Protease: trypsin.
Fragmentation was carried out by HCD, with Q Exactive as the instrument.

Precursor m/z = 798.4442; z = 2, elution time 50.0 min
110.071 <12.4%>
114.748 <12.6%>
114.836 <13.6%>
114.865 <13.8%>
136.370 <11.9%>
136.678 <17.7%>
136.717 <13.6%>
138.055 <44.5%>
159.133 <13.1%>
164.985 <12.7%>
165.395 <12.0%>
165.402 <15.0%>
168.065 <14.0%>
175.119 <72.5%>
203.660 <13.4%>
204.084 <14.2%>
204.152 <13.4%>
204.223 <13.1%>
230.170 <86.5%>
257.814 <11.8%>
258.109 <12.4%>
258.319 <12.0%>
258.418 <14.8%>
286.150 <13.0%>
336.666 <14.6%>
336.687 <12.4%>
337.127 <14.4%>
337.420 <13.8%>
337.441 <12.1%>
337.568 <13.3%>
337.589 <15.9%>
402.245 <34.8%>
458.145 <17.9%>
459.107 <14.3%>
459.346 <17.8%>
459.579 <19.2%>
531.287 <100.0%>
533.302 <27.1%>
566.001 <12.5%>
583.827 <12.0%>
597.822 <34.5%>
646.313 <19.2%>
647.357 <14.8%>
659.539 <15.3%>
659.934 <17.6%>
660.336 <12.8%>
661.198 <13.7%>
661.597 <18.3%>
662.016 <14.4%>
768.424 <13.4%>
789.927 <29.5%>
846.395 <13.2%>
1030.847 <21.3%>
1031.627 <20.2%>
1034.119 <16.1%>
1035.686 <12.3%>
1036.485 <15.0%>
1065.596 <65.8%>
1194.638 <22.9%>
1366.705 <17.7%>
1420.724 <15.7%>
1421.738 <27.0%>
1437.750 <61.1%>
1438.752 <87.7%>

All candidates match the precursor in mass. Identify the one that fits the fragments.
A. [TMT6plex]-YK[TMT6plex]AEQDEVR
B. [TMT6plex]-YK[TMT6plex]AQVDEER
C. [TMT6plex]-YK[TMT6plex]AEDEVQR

C fits best. Ion matches (b and y): 3 for A, 2 for B and 10 for C.

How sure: 0.99
Peak labels: 531.287 [y4], 230.170 [tag ion], 175.119 [y1], 1065.596 [b5], 402.245 [y3], 597.822 [b6(2+)], 789.927 [precursor-17(2+)], 533.302 [b5(2+)], 1194.638 [b6], 646.313 [y5], 647.357 [b7(2+)], 846.395 [y7], 286.150 [y2-17]